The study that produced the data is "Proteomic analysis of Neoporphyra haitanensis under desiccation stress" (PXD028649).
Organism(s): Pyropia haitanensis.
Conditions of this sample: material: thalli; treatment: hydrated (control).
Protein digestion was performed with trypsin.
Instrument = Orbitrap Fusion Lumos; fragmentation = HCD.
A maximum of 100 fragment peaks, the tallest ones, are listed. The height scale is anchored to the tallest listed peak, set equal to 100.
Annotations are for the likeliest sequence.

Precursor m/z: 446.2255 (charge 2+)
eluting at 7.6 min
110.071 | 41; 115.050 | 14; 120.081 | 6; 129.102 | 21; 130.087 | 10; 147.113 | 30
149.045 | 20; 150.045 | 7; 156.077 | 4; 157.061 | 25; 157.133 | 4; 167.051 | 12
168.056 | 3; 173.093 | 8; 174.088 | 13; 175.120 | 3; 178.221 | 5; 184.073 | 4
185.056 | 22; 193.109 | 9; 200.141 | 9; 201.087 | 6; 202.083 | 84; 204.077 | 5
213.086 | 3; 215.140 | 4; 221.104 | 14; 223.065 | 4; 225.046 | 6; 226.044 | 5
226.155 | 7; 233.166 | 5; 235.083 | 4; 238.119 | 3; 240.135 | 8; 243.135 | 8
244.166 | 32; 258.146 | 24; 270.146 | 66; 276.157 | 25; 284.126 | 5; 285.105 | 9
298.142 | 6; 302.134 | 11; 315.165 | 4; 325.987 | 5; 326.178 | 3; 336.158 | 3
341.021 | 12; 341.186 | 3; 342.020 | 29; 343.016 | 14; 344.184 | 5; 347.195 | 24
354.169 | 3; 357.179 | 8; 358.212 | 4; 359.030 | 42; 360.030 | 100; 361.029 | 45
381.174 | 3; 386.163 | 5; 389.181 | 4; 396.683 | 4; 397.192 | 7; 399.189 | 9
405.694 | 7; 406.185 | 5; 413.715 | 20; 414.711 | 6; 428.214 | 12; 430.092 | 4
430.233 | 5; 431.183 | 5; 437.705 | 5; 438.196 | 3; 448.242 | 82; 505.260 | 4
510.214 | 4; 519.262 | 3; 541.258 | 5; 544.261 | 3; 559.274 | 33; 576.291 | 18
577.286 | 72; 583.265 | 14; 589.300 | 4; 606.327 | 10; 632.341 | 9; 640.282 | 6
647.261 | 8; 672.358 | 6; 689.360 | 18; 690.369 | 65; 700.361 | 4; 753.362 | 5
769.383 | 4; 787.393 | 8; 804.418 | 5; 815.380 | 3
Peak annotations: 147.113: y1 +K; 276.157: y2 +E; 347.195: y3 +A; 448.242: y4 +T; 577.286: y5 +E; 690.369: y6 +I; 804.418: y7 +N; 202.083: b2 +SN; 315.165: b3 +I; 129.102: y1-H2O; 130.087: y1-NH3; 258.146: y2-H2O; 430.233: y4-H2O; 559.274: y5-H2O; 672.358: y6-H2O; 787.393: y7-NH3; 184.073: b2-H2O; 185.056: b2-NH3; 298.142: b3-NH3; 174.088: a2; 284.126: int. ETA-H2O; 302.134: int. ETA; 344.184: int. IET; 357.179: int. NIE
Match: SNIETAEK (firm)
Modified residues: none
Elemental formula: C36H62N10O16
Share of listed intensity explained: 40%
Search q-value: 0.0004
Neutral mass: 890.436 Da
Residues the ladder does not order: none
Likely interfering peptide: HM[+15.9949]TFNPK (2+, m/z 445.71): 244.166: y2; 285.105: b2; 358.212: y3; 606.327: y5; 647.261: b5; 753.362: y6